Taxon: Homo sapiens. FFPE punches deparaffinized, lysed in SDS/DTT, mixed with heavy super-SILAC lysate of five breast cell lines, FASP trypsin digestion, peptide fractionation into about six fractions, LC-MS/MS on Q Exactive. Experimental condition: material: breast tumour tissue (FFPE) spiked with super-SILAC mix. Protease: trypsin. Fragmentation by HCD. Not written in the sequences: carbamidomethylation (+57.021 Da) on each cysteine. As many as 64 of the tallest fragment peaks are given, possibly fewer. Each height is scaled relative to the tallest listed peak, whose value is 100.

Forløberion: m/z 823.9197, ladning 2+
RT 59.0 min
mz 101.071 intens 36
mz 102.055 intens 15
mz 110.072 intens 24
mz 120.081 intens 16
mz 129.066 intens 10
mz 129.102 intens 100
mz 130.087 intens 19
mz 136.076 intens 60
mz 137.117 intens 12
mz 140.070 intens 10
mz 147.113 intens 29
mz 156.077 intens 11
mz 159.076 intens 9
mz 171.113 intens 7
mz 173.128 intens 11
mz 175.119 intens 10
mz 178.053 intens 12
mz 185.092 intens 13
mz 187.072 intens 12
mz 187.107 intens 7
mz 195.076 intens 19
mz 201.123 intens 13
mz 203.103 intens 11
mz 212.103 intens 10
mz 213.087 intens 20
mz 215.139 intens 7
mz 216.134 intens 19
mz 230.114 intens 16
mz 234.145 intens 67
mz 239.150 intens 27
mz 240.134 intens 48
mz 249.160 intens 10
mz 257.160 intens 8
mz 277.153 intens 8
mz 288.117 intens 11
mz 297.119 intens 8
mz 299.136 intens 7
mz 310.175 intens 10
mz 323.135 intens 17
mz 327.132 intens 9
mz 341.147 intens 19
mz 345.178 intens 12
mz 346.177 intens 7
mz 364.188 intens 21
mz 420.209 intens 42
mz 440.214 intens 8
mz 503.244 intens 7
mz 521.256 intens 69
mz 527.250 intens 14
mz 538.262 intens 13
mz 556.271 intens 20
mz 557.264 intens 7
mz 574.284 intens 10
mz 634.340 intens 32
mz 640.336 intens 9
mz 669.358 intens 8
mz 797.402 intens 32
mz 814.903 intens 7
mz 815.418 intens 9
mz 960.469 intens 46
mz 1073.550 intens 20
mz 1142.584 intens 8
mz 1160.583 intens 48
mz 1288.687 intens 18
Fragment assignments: imm. Q = 101.071, a_1 = 102.055, y_1-H2O = 129.102, y_1-NH3 = 130.087, imm. Y = 136.076, y_1 = 147.113, int TG = 159.076, int SI-CO = 173.128, int GE = 187.072, int SI = 201.123, a_2 = 203.103, int TQ-H2O = 212.103, b_2-H2O = 213.087, int IT = 215.139, y_2-H2O = 216.134, int TQ = 230.114, y_2 = 234.145, int IY-CO = 249.160, int QK = 257.160, int IY = 277.153, int TGE = 288.117, int YY-CO = 299.136, int YY = 327.132, b_3-H2O = 341.147, y_3-H2O = 345.178, int SIY-H2O = 346.177, int SIY = 364.188, y_4 = 420.209, y_5-H2O = 503.244, y_5 = 521.256, int SIYY = 527.250, b_5-H2O = 556.271, b_5 = 574.284, y_6 = 634.340, b_6-H2O = 669.358, y_7 = 797.402, y_8 = 960.469, y_9 = 1073.550, y_10 = 1160.583, y_11 = 1288.687
Proposed peptide: ETQKSIYYITGESK
Confidence: very strong, 99%
Chemical formula: C73H115N17O26
Theoretical neutral mass: 1645.8199 Da
Intensity explained: 74%
Protein match: Heat shock protein HSP 90-beta (HSP90AB1, P08238)
Position in protein: 478-491
Organism: Homo sapiens
Neutral mass: 1645.825 Da